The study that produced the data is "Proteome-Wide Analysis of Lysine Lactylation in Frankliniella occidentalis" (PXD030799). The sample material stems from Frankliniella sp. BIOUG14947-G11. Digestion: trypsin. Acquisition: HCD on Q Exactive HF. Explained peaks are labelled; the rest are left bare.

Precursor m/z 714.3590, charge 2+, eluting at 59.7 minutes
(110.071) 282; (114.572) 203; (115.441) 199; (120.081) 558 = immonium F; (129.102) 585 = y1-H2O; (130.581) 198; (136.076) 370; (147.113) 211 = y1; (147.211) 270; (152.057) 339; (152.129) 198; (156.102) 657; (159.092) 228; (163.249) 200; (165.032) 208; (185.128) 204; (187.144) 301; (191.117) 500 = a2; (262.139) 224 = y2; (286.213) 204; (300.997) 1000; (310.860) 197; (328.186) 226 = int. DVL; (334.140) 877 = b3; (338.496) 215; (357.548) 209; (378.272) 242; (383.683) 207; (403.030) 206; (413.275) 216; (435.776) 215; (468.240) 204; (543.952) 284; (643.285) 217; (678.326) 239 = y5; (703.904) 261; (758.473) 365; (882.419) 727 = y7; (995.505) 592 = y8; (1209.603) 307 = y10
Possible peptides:
  AFDVLGFSK[Lactyl]EDK	good
Modified residues: lactylation on K9
Elemental formula: C65H98N14O22
Theoretical neutral mass: 1426.6980 Da
Precursor error: +3.8 ppm
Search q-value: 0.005
Neutral mass: 1426.703 Da
Specificity: one end was not made by the enzyme